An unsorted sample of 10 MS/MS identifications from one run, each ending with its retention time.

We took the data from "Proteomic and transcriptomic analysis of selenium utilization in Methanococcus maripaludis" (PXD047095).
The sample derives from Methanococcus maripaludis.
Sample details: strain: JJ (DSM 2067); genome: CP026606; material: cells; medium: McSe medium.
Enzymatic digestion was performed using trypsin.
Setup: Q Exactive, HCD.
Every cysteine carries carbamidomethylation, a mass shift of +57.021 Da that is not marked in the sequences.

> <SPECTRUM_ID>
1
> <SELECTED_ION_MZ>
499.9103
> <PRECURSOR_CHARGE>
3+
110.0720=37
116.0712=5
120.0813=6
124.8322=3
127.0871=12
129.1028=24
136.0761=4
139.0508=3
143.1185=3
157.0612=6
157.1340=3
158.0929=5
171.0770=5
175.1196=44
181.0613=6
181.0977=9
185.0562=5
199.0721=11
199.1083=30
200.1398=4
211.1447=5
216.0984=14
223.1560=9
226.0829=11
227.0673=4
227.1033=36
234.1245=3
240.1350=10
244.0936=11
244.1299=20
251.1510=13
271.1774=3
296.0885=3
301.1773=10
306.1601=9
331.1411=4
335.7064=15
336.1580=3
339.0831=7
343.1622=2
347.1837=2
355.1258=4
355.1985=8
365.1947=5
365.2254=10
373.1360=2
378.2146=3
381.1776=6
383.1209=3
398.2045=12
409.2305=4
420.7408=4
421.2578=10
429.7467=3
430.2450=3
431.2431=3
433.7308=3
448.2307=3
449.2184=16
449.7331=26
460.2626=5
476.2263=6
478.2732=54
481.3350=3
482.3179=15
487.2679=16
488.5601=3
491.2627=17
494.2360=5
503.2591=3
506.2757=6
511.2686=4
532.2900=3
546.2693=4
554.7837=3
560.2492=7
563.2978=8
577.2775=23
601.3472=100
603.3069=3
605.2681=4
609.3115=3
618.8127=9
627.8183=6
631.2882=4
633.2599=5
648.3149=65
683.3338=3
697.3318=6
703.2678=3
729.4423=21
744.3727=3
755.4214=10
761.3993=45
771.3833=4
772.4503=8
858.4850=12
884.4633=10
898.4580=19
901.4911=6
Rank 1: NEENLHIAQE(me)MR - 90%
Peak identities: 175.1196 = y1+ | 306.1601 = y2+ | 449.2184 = y3+ | 577.2775 = y4+ | 648.3149 = y5+ | 761.3993 = y6+ | 898.4580 = y7+ | 449.7331 = y7++ | 506.2757 = y8++ | 563.2978 = y9++ | 627.8183 = y10++ | 244.0936 = b2+ | 373.1360 = b3+ | 158.0929 = y1-NH3+ | 560.2492 = y4-NH3+ | 631.2882 = y5-NH3+ | 744.3727 = y6-NH3+ | 554.7837 = y9-NH3++ | 618.8127 = y10-H2O++ | 683.3338 = y11-H2O++ | 226.0829 = b2-H2O+ | 227.0673 = b2-NH3+ | 355.1258 = b3-H2O+ | 216.0984 = a2+ | 494.2360 = precursor-NH3+++ | 343.1622 = int. AQE(me) | 365.1947 = int. NLH | 110.0720 = imm. H
Eluted at 46.3 min

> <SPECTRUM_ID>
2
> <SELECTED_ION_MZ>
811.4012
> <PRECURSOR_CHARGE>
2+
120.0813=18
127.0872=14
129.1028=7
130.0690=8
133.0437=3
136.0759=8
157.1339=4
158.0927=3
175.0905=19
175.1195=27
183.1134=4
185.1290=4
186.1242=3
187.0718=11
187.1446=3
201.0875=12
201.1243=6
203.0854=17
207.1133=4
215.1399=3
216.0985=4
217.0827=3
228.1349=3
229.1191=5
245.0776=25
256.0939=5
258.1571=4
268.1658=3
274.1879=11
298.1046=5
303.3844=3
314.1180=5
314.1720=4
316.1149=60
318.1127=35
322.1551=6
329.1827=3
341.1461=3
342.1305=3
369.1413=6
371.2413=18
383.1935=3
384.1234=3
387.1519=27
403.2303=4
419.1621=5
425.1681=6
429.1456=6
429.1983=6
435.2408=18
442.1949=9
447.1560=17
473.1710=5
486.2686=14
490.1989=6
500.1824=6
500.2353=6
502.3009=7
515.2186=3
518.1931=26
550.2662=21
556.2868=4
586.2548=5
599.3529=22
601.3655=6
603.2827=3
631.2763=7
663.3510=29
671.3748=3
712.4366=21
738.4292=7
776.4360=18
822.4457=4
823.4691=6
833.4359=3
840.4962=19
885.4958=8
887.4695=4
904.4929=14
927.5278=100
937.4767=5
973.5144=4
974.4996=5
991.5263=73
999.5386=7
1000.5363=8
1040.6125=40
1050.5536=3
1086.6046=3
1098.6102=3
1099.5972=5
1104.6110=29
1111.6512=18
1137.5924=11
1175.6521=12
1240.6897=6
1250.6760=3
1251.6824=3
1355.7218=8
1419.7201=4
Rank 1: MADEAISQILDLM(ox)R - 99%
Peak identities: 175.1195 = y1+ | 322.1551 = y2+ | 435.2408 = y3+ | 550.2662 = y4+ | 663.3510 = y5+ | 776.4360 = y6+ | 904.4929 = y7+ | 991.5263 = y8+ | 1104.6110 = y9+ | 1175.6521 = y10+ | 1419.7201 = y12+ | 203.0854 = b2+ | 318.1127 = b3+ | 447.1560 = b4+ | 518.1931 = b5+ | 631.2763 = b6+ | 158.0927 = y1-NH3+ | 258.1571 = y2-CH4SO+ | 371.2413 = y3-CH4SO+ | 486.2686 = y4-CH4SO+ | 599.3529 = y5-CH4SO+ | 712.4366 = y6-CH4SO+ | 840.4962 = y7-CH4SO+ | 887.4695 = y7-NH3+ | 927.5278 = y8-CH4SO+ | 973.5144 = y8-H2O+ | 974.4996 = y8-NH3+ | 1040.6125 = y9-CH4SO+ | 1086.6046 = y9-H2O+ | 1111.6512 = y10-CH4SO+ | 1240.6897 = y11-CH4SO+ | 1355.7218 = y12-CH4SO+ | 429.1456 = b4-H2O+ | 500.1824 = b5-H2O+ | 175.0905 = a2+ | 419.1621 = a4+ | 490.1989 = a5+ | 603.2827 = a6+ | 298.1046 = int. ADE-H2O | 314.1720 = int. EAI | 316.1149 = int. ADE | 329.1827 = int. ISQ | 387.1519 = int. ADEA | 429.1983 = int. DEAI
Eluted at 88.4 min

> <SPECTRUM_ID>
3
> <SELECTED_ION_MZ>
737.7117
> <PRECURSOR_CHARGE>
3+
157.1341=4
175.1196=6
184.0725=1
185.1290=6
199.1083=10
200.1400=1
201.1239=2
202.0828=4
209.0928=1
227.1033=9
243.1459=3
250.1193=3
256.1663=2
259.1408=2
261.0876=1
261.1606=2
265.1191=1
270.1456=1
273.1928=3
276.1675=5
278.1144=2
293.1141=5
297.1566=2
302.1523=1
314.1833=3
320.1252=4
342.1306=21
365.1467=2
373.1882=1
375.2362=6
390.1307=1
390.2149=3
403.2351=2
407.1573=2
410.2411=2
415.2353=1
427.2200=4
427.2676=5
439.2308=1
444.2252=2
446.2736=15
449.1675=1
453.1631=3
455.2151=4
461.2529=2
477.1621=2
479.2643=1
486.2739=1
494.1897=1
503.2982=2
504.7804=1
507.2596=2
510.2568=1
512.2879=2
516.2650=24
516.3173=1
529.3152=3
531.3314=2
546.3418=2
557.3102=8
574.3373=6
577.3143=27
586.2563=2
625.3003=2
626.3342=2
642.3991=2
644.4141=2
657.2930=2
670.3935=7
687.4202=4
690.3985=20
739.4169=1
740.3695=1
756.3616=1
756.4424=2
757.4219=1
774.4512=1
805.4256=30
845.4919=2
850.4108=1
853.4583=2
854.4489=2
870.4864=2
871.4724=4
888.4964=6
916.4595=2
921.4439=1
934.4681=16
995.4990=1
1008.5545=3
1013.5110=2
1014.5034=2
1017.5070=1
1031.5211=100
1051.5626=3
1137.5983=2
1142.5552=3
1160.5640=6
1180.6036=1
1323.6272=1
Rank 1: LAAK(carb)FLSNYEPEDIMAVTR - 90%
Peak identities: 175.1196 = y1+ | 276.1675 = y2+ | 375.2362 = y3+ | 446.2736 = y4+ | 577.3143 = y5+ | 690.3985 = y6+ | 805.4256 = y7+ | 934.4681 = y8+ | 1031.5211 = y9+ | 516.2650 = y9++ | 1160.5640 = y10+ | 1323.6272 = y11+ | 185.1290 = b2+ | 256.1663 = b3+ | 427.2676 = b4+ | 574.3373 = b5+ | 687.4202 = b6+ | 774.4512 = b7+ | 888.4964 = b8+ | 1051.5626 = b9+ | 1180.6036 = b10+ | 259.1408 = y2-NH3+ | 916.4595 = y8-H2O+ | 1013.5110 = y9-H2O+ | 1014.5034 = y9-NH3+ | 507.2596 = y9-H2O++ | 1142.5552 = y10-H2O+ | 410.2411 = b4-NH3+ | 557.3102 = b5-NH3+ | 670.3935 = b6-NH3+ | 756.4424 = b7-H2O+ | 757.4219 = b7-NH3+ | 870.4864 = b8-H2O+ | 871.4724 = b8-NH3+ | 157.1341 = a2+ | 546.3418 = a5+ | 184.0725 = int. SN-H2O | 199.1083 = int. EP-CO | 201.1239 = int. LS | 202.0828 = int. SN | 209.0928 = int. EP-H2O | 227.1033 = int. EP | 243.1459 = int. AK(carb) | 250.1193 = int. NY-CO | 261.1606 = int. FL | 265.1191 = int. YE-CO | 278.1144 = int. NY | 293.1141 = int. YE | 302.1523 = int. MAV | 314.1833 = int. AAK(carb) | 342.1306 = int. PED | 365.1467 = int. SNY | 390.2149 = int. AK(carb)F | 407.1573 = int. NYE | 415.2353 = int. IMAV | 455.2151 = int. PEDI | 461.2529 = int. AAK(carb)F | 494.1897 = int. SNYE | 503.2982 = int. AK(carb)FL | 586.2563 = int. PEDIM | 657.2930 = int. PEDIMA
Eluted at 94.0 min

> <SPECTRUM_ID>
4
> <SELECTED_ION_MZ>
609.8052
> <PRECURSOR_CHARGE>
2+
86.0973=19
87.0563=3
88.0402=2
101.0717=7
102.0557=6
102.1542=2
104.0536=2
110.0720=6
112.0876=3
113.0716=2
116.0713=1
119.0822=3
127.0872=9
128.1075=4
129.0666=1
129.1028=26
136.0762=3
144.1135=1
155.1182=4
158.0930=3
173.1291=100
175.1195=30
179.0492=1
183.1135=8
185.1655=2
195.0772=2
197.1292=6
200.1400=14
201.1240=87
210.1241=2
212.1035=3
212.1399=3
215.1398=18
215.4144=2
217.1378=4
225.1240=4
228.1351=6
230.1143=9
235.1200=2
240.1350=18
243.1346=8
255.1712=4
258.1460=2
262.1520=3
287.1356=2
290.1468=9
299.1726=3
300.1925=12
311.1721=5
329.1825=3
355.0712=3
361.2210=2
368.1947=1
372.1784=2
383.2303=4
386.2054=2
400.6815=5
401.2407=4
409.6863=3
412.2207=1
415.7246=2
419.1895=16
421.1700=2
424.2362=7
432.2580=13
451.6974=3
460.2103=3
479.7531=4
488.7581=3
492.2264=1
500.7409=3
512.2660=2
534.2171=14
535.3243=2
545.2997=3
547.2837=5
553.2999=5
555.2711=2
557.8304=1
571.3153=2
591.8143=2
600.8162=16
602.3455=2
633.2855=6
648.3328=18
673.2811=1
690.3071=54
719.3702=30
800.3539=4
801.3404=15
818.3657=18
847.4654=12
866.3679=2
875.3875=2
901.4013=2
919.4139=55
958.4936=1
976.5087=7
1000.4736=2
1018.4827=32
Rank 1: SIVTQGVDEDR - 99%
Peak identities: 175.1195 = y1+ | 290.1468 = y2+ | 419.1895 = y3+ | 534.2171 = y4+ | 633.2855 = y5+ | 690.3071 = y6+ | 818.3657 = y7+ | 409.6863 = y7++ | 919.4139 = y8+ | 460.2103 = y8++ | 1018.4827 = y9+ | 201.1240 = b2+ | 300.1925 = b3+ | 401.2407 = b4+ | 158.0930 = y1-NH3+ | 673.2811 = y6-NH3+ | 800.3539 = y7-H2O+ | 801.3404 = y7-NH3+ | 400.6815 = y7-H2O++ | 901.4013 = y8-H2O+ | 451.6974 = y8-NH3++ | 1000.4736 = y9-H2O+ | 500.7409 = y9-H2O++ | 183.1135 = b2-H2O+ | 383.2303 = b4-H2O+ | 173.1291 = a2+ | 212.1035 = int. TQ-H2O | 230.1143 = int. TQ | 287.1356 = int. TQG | 311.1721 = int. VTQ-H2O | 329.1825 = int. VTQ | 386.2054 = int. VTQG | 86.0973 = imm. L/I | 88.0402 = imm. D | 101.0717 = imm. Q | 102.0557 = imm. E | 112.0876 = imm. R-NH3
Eluted at 34.8 min

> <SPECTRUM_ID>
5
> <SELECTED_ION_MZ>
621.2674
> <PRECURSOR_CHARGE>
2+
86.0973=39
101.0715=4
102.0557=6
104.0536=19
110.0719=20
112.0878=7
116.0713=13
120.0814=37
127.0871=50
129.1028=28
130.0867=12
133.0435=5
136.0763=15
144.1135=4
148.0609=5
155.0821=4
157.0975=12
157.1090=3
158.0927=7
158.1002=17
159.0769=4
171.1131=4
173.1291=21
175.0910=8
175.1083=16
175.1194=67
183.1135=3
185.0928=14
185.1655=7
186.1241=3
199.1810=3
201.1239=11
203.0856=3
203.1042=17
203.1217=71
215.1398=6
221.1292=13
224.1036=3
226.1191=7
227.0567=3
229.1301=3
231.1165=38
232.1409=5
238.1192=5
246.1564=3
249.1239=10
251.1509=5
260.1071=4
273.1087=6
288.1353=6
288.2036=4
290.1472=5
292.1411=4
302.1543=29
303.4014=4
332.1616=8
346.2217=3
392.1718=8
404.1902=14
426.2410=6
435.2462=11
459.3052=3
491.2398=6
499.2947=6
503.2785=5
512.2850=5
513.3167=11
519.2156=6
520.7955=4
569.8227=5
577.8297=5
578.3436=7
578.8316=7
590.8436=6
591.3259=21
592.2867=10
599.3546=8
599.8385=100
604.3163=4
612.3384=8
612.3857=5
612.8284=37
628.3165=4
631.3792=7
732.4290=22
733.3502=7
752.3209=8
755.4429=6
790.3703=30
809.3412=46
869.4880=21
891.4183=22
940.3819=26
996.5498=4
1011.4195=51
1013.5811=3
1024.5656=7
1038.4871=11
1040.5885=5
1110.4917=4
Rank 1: MVAMGCTVCGR - 99%
Peak identities: 175.1194 = y1+ | 232.1409 = y2+ | 392.1718 = y3+ | 491.2398 = y4+ | 592.2867 = y5+ | 752.3209 = y6+ | 809.3412 = y7+ | 940.3819 = y8+ | 1011.4195 = y9+ | 1110.4917 = y10+ | 231.1165 = b2+ | 302.1543 = b3+ | 157.1090 = y1-H2O+ | 158.0927 = y1-NH3+ | 288.1353 = y5-NH3++ | 203.1217 = a2+ | 260.1071 = int. AMG | 104.0536 = imm. M | 112.0878 = imm. R-NH3 | 133.0435 = imm. C(cam)
Eluted at 38.4 min

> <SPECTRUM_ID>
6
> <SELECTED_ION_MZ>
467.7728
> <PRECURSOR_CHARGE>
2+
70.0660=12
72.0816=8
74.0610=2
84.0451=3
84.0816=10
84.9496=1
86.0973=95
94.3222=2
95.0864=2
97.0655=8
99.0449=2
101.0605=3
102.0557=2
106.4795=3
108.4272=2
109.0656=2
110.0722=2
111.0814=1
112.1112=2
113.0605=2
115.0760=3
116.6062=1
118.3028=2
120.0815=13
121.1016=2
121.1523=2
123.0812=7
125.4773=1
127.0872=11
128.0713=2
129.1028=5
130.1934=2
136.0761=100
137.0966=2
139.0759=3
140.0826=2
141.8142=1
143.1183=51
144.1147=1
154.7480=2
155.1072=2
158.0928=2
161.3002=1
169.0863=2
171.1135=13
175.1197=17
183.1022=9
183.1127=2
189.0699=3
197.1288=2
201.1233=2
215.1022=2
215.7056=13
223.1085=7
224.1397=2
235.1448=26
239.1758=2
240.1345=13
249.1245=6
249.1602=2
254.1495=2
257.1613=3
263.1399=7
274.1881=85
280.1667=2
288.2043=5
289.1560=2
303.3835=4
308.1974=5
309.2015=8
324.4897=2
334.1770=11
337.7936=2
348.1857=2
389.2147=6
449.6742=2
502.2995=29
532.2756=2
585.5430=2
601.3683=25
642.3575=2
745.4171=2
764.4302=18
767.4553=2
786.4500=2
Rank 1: GLYVLDVR - 99%
Peak identities: 175.1197 = y1+ | 274.1881 = y2+ | 389.2147 = y3+ | 502.2995 = y4+ | 601.3683 = y5+ | 764.4302 = y6+ | 171.1135 = b2+ | 334.1770 = b3+ | 158.0928 = y1-NH3+ | 257.1613 = y2-NH3+ | 143.1183 = a2+ | 215.1022 = int. DV | 235.1448 = int. YV-CO | 263.1399 = int. YV | 72.0816 = imm. V | 86.0973 = imm. L/I | 136.0761 = imm. Y
Eluted at 62.5 min

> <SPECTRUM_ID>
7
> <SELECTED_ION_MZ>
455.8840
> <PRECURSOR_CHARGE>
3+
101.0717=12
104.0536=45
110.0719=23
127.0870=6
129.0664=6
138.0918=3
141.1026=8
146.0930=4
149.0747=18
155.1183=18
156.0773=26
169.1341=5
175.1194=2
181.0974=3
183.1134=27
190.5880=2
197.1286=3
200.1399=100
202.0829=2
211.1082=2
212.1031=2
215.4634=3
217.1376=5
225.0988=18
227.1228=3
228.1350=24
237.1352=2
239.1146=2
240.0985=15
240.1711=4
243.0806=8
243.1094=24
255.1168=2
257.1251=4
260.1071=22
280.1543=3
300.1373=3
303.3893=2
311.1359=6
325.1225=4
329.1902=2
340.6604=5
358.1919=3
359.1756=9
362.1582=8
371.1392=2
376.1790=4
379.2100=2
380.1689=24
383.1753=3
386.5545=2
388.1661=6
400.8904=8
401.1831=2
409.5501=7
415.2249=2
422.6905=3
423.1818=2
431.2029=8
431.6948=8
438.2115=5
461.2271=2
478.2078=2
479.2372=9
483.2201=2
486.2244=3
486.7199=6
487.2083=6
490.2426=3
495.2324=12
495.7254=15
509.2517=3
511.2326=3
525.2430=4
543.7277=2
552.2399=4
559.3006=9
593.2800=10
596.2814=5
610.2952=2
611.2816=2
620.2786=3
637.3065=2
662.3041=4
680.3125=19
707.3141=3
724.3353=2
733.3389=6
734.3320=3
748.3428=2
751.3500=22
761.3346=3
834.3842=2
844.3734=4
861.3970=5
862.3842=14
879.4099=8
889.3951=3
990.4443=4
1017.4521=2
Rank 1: NLMQQASNVHSH - 99%
Peak identities: 156.0773 = y1+ | 243.1094 = y2+ | 380.1689 = y3+ | 190.5880 = y3++ | 479.2372 = y4+ | 593.2800 = y5+ | 680.3125 = y6+ | 340.6604 = y6++ | 751.3500 = y7+ | 376.1790 = y7++ | 879.4099 = y8+ | 228.1350 = b2+ | 359.1756 = b3+ | 225.0988 = y2-H2O+ | 362.1582 = y3-H2O+ | 461.2271 = y4-H2O+ | 662.3041 = y6-H2O+ | 733.3389 = y7-H2O+ | 861.3970 = y8-H2O+ | 862.3842 = y8-NH3+ | 431.2029 = y8-H2O++ | 431.6948 = y8-NH3++ | 990.4443 = y9-NH3+ | 495.2324 = y9-H2O++ | 495.7254 = y9-NH3++ | 211.1082 = b2-NH3+ | 200.1399 = a2+ | 202.0829 = int. SN | 237.1352 = int. VH | 257.1251 = int. QQ | 260.1071 = int. MQ | 388.1661 = int. MQQ | 438.2115 = int. SNVH | 101.0717 = imm. Q | 104.0536 = imm. M | 110.0719 = imm. H
Eluted at 33.8 min

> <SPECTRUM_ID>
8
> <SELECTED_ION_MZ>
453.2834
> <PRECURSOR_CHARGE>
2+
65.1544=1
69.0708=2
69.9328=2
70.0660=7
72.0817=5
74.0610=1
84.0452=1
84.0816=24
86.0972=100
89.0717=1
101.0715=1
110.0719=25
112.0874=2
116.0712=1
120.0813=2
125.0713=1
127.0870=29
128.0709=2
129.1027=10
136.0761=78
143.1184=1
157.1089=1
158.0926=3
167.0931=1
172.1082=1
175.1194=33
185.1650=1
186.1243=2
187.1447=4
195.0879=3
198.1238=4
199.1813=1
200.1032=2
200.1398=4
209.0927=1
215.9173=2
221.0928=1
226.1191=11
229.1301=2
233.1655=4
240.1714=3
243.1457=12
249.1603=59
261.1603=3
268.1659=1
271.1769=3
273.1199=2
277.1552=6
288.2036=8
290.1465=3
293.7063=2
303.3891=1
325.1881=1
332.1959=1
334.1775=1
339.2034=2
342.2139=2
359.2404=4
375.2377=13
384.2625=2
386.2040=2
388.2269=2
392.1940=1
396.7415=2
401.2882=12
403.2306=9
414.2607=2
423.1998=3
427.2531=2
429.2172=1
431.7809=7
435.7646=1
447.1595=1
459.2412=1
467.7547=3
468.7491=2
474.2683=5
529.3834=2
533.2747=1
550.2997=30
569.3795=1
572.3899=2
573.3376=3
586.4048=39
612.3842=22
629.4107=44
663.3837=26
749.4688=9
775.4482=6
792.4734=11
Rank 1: LYGK(carb)LIR - 90%
Peak identities: 175.1194 = y1+ | 288.2036 = y2+ | 401.2882 = y3+ | 572.3899 = y4+ | 629.4107 = y5+ | 792.4734 = y6+ | 396.7415 = y6++ | 277.1552 = b2+ | 334.1775 = b3+ | 157.1089 = y1-H2O+ | 158.0926 = y1-NH3+ | 271.1769 = y2-NH3+ | 384.2625 = y3-NH3+ | 612.3842 = y5-NH3+ | 775.4482 = y6-NH3+ | 388.2269 = y6-NH3++ | 249.1603 = a2+ | 221.0928 = int. YG | 229.1301 = int. GK(carb) | 342.2139 = int. GK(carb)L | 392.1940 = int. YGK(carb) | 86.0972 = imm. L/I | 112.0874 = imm. R-NH3 | 136.0761 = imm. Y
Eluted at 47.2 min

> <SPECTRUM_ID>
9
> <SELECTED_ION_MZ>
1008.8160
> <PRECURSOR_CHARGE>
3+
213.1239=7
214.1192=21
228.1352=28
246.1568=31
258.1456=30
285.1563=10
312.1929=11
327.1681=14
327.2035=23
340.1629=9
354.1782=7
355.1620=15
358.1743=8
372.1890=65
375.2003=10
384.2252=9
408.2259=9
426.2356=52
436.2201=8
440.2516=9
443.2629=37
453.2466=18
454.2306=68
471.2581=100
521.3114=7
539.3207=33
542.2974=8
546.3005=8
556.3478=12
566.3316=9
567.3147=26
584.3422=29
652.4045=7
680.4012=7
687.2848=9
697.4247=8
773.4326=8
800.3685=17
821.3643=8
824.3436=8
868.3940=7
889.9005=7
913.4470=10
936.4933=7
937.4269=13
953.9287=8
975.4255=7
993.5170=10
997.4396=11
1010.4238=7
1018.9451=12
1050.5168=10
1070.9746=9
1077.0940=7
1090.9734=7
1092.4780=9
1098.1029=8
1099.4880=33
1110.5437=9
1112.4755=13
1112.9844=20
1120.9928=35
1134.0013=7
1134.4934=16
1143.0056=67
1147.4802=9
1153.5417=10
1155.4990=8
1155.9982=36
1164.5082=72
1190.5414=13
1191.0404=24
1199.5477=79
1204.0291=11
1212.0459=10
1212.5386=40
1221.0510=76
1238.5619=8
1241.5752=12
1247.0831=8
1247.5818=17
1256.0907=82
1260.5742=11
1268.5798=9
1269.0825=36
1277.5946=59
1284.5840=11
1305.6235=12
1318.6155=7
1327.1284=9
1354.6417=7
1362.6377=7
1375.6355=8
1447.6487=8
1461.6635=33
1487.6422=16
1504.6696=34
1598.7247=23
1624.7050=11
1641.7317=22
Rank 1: SGLNVILSGFSGNHHGYMCGYNIK(carb)EAR - 85%
Peak identities: 246.1568 = y2+ | 375.2003 = y3+ | 546.3005 = y4+ | 773.4326 = y6+ | 936.4933 = y7+ | 993.5170 = y8+ | 1153.5417 = y9+ | 1284.5840 = y10+ | 1447.6487 = y11+ | 1504.6696 = y12+ | 1641.7317 = y13+ | 821.3643 = y13++ | 889.9005 = y14++ | 975.4255 = y16++ | 1018.9451 = y17++ | 1092.4780 = y18++ | 1120.9928 = y19++ | 1164.5082 = y20++ | 1221.0510 = y21++ | 1277.5946 = y22++ | 1327.1284 = y23++ | 258.1456 = b3+ | 372.1890 = b4+ | 471.2581 = b5+ | 584.3422 = b6+ | 697.4247 = b7+ | 358.1743 = y3-NH3+ | 1487.6422 = y12-NH3+ | 1624.7050 = y13-NH3+ | 1112.4755 = y19-NH3++ | 1155.4990 = y20-H2O++ | 1155.9982 = y20-NH3++ | 1212.0459 = y21-H2O++ | 1212.5386 = y21-NH3++ | 1268.5798 = y22-H2O++ | 1269.0825 = y22-NH3++ | 1318.6155 = y23-NH3++ | 1375.6355 = y24-NH3++ | 354.1782 = b4-H2O+ | 355.1620 = b4-NH3+ | 453.2466 = b5-H2O+ | 454.2306 = b5-NH3+ | 566.3316 = b6-H2O+ | 567.3147 = b6-NH3+ | 680.4012 = b7-NH3+ | 443.2629 = a5+ | 556.3478 = a6+ | 214.1192 = int. NV | 228.1352 = int. LN | 285.1563 = int. GLN | 327.2035 = int. LNV | 384.2252 = int. GLNV | 1112.9844 = y19-NH3++ isotope
Eluted at 84.5 min

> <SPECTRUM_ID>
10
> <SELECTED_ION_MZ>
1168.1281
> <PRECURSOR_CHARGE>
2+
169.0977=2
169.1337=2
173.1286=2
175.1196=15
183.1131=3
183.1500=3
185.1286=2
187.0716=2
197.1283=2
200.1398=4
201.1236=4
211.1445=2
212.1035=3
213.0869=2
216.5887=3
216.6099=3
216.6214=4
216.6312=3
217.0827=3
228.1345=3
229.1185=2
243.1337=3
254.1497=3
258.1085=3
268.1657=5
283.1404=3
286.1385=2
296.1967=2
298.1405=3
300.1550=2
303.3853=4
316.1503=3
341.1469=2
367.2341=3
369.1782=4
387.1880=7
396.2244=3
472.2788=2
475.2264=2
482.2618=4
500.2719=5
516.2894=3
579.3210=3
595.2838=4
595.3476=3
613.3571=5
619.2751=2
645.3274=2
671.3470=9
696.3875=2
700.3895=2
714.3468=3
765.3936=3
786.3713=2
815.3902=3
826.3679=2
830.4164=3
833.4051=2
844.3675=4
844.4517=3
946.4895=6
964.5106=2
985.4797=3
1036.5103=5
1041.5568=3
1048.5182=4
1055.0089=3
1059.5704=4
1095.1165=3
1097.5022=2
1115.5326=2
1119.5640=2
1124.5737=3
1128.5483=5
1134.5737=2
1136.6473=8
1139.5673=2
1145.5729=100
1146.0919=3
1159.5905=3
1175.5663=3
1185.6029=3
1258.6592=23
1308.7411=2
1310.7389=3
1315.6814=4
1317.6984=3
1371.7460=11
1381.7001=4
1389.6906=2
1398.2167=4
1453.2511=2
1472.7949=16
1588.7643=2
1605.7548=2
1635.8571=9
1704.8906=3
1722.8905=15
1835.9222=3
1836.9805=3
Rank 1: ALN(deam)SLLSYTLIPAFNAENVQR - 98%
Peak identities: 175.1196 = y1+ | 516.2894 = y4+ | 645.3274 = y5+ | 830.4164 = y7+ | 1048.5182 = y9+ | 1145.5729 = y10+ | 1258.6592 = y11+ | 1371.7460 = y12+ | 1472.7949 = y13+ | 1635.8571 = y14+ | 1722.8905 = y15+ | 185.1286 = b2+ | 300.1550 = b3+ | 387.1880 = b4+ | 500.2719 = b5+ | 613.3571 = b6+ | 700.3895 = b7+ | 964.5106 = b9+ | 1128.5483 = y10-NH3+ | 1704.8906 = y15-H2O+ | 369.1782 = b4-H2O+ | 482.2618 = b5-H2O+ | 595.3476 = b6-H2O+ | 946.4895 = b9-H2O+ | 1059.5704 = b10-H2O+ | 472.2788 = a5+ | 169.0977 = int. PA | 173.1286 = int. SL-CO | 183.1131 = int. SL-H2O | 183.1500 = int. IP-CO | 200.1398 = int. VQ-CO | 201.1236 = int. SL | 211.1445 = int. IP | 228.1345 = int. VQ | 229.1185 = int. LN(deam) | 298.1405 = int. LN(deam)S-H2O | 316.1503 = int. LN(deam)S
Eluted at 114.7 min